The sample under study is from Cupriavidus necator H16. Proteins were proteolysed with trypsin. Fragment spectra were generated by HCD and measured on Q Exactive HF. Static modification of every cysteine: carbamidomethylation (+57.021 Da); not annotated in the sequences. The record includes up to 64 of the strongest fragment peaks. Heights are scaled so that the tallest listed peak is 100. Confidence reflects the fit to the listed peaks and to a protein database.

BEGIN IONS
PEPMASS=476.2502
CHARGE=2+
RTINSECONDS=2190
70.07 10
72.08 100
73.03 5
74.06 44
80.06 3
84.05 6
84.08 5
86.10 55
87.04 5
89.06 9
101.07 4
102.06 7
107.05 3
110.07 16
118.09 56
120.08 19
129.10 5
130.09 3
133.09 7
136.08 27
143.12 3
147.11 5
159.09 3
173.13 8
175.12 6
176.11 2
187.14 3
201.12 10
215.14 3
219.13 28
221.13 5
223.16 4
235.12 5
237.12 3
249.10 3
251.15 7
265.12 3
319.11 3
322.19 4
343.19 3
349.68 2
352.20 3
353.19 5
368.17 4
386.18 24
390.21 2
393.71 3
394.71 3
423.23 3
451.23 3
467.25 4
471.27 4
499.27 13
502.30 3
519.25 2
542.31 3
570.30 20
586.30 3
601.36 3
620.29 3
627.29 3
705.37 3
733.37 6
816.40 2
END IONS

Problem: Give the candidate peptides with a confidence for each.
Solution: FTHIAYTV
Posterior probability: 99%

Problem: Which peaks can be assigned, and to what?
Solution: y1 = 118.09 | y2 = 219.13 | b3 = 386.18 | b4 = 499.27 | b5 = 570.30 | b6 = 733.37 | y2-H2O = 201.12 | y6-H2O++ = 343.19 | y7-H2O++ = 393.71 | b3-H2O = 368.17 | b7-H2O = 816.40 | a2 = 221.13 | a4 = 471.27 | a5 = 542.31 | a6 = 705.37 | p-H2O++ = 467.25 | internal HI-CO = 223.16 | internal YT-CO = 237.12 | internal HI = 251.15 | internal YT = 265.12 | internal HIA = 322.19 | internal THI = 352.20 | internal THIA = 423.23 | V immonium = 72.08 | T immonium = 74.06 | L/I immonium = 86.10 | H immonium = 110.07 | F immonium = 120.08 | Y immonium = 136.08

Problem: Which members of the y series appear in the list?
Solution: y1 and y2.